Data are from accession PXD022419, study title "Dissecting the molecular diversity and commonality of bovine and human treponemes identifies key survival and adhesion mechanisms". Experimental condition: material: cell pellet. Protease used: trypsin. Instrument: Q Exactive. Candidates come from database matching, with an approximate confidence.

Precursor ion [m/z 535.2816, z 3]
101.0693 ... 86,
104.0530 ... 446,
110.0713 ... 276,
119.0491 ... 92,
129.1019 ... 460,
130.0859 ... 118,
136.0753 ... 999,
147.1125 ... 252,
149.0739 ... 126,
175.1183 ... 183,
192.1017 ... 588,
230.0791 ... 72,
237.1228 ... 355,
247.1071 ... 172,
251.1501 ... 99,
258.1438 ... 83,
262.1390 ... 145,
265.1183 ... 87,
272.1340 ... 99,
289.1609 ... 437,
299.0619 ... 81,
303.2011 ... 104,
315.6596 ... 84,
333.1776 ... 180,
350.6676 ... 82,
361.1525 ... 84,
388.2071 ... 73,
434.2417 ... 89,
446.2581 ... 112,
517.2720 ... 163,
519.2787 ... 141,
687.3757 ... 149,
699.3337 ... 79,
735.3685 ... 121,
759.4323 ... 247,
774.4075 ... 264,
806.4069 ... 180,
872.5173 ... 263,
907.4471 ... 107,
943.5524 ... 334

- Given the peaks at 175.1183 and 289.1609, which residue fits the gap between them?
  The difference is 114.0426, which corresponds to asparagine (N), residue mass 114.0429.

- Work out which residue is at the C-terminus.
  R, arginine.

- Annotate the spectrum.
  175.1183 (y1 +R), 289.1609 (y2 +N), 517.2720 (y4 +LD), 687.3757 (y6 +GL), 774.4075 (y7 +S), 251.1501 (b2 +LH), 388.2071 (b3 +H), 315.6596 (b5++ +NQ), 272.1340 (y2-NH3), 699.3337 (b6-H2O), 258.1438 (int. LSG), 101.0693 (immonium Q), 110.0713 (immonium H)

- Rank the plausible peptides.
  LHHNQSLSGLLDNR [0.99]
Another precursor seems to contribute: YTAGMTLADK, charge 2, m/z 535.76; its peaks: 147.1125 (y1), 262.1390 (y2), 265.1183 (b2), 333.1776 (y3), 446.2581 (y4), 735.3685 (y7), 806.4069 (y8), 907.4471 (y9)